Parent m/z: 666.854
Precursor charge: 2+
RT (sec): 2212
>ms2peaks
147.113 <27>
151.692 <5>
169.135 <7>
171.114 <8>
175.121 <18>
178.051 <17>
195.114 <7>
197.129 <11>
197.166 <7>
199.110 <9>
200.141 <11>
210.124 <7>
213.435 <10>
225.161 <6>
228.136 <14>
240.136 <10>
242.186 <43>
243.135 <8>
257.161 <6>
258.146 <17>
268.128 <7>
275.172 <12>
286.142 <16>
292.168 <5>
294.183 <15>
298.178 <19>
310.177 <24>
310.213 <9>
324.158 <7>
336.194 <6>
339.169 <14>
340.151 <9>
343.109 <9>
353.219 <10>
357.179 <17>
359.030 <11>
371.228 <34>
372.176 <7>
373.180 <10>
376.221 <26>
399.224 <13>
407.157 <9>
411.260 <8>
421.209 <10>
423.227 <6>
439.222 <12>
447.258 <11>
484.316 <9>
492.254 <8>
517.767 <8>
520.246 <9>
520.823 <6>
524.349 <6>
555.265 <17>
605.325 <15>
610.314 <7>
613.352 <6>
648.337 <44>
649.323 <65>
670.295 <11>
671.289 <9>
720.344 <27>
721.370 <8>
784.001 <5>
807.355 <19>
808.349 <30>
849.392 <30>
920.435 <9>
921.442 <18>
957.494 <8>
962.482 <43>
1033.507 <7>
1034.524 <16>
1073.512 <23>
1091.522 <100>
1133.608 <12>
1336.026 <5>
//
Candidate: LKELEDSAATQK
Confidence: very strong, 99%
Not ruled out: nothing close
Formula: C56H97N15O22 | Backbone bonds with an ion: 10 of 11
Ion assignments: y1 +K 147.113, y2 +Q 275.172, y3 +T 376.221, y4 +A 447.258, y6 +SA 605.325, y7 +D 720.344, y8 +E 849.392, y9 +L 962.482, y10 +E 1091.522, y11++ +K 610.314, b2 +LK 242.186, b3 +E 371.228, b4 +L 484.316, b5 +E 613.352, b9 957.494, y2-H2O 257.161, y2-NH3 258.146, y10-H2O 1073.512, b2-NH3 225.161, b3-H2O 353.219, int ELE 372.176

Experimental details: In terms of species, the sample is from Rattus norvegicus. Sample conditions: strain: Sprague-Dawley; material: liver; treatment: none (standard diet alone); dose: 0 mg/kg body weight; medium: standard diet; time: 12 weeks. Enzyme: trypsin. Fragmentation: HCD; instrument: Q Exactive.